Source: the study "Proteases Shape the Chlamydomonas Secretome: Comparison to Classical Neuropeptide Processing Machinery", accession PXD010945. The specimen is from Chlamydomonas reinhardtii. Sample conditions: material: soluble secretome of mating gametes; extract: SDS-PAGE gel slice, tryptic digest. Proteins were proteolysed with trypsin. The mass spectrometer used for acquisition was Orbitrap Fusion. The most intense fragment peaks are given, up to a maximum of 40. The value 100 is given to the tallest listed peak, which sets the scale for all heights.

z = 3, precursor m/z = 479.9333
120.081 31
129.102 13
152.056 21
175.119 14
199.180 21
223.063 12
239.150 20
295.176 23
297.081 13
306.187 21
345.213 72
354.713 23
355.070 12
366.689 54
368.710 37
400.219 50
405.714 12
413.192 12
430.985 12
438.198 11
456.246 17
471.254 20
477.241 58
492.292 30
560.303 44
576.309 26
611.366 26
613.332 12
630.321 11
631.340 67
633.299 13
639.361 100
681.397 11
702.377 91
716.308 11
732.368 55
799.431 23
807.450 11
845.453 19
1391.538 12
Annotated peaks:
| m/z | ion |
|---|---|
| 345.213 | y3 |
| 560.303 | y5 |
| 631.340 | y6 |
| 702.377 | y7 |
| 799.431 | y8 |
| 400.219 | y8^2+ |
| 492.292 | b5 |
| 639.361 | b6 |
| 368.710 | b7^2+ |
| 807.450 | b8 |
| 129.102 | y1-H2O |
| 456.246 | y4-NH3 |
| 613.332 | y6-H2O |
| 199.180 | a2 |
| 611.366 | a6 |
| 413.192 | internal-HGAF |
| 120.081 | imm(F) |
Putative peptide: LLHGAFPAASQPTK
Match probability: 90%
Monoisotopic mass: 1436.7776 Da | Matched intensity: 58% | Cleavages seen: 6 of 13 | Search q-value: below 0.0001 | Source protein: Clathrin adaptor alpha/beta/gamma-adaptin appendage Ig-like subdomain domain-containing protein (CHLRE_12g488850v5, A0A2K3D282) | Organism: Chlamydomonas reinhardtii | Neutral mass: 1436.778 Da | Order not shown by the fragments: L1-A5, S10-Q11, P12-K14